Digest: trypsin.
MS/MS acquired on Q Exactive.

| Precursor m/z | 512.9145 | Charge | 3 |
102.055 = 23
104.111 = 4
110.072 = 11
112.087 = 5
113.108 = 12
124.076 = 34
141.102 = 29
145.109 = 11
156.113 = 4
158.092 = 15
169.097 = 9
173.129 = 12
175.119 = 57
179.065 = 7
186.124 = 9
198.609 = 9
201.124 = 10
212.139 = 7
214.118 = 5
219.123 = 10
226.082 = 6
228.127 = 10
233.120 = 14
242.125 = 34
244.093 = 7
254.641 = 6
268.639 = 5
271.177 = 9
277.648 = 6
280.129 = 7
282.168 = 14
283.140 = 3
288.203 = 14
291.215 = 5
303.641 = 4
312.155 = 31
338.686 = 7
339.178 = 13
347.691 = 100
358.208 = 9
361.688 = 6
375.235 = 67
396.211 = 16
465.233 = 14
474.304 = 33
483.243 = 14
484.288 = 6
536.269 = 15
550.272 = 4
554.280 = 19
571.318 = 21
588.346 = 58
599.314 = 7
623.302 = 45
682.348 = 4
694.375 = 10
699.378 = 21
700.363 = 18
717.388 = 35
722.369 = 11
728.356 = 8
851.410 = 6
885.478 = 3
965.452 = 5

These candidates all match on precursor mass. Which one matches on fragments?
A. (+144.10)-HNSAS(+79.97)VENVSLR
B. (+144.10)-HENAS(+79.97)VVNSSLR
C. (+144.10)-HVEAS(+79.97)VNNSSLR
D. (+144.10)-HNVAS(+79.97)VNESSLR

A - (+144.10)-HNSAS(+79.97)VENVSLR. For the b and y ions, the match counts are 12 for A, 4 for B, 4 for C and 6 for D.

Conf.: 98%
Fragment ions: y1 = 175.119, y2 = 288.203, y3 = 375.235, y4 = 474.304, y5 = 588.346, y6 = 717.388, b1 = 282.168, b2 = 396.211, b2++ = 198.609, b3 = 483.243, b3++ = 242.125, b4 = 554.280, y1-NH3 = 158.092, y2-NH3 = 271.177, y3-NH3 = 358.208, y5-NH3 = 571.318, y6-H2O = 699.378, y6-NH3 = 700.363, y8-H3PO4 = 885.478, b3-H2O = 465.233, b3-H2O++ = 233.120, b4-H2O = 536.269, b4-H2O++ = 268.639, b5-H3PO4 = 623.302, b5-H3PO4++ = 312.155, b6-H3PO4 = 722.369, b6-H3PO4++ = 361.688, b7-H3PO4 = 851.410, b8-H3PO4 = 965.452, SL-CO internal = 173.129, NV-CO internal = 186.124, SL internal = 201.124, NV internal = 214.118, EN-H2O internal = 226.082, EN internal = 244.093, E immonium = 102.055, H immonium = 110.072, R-NH3 immonium = 112.087, tag ion = 145.109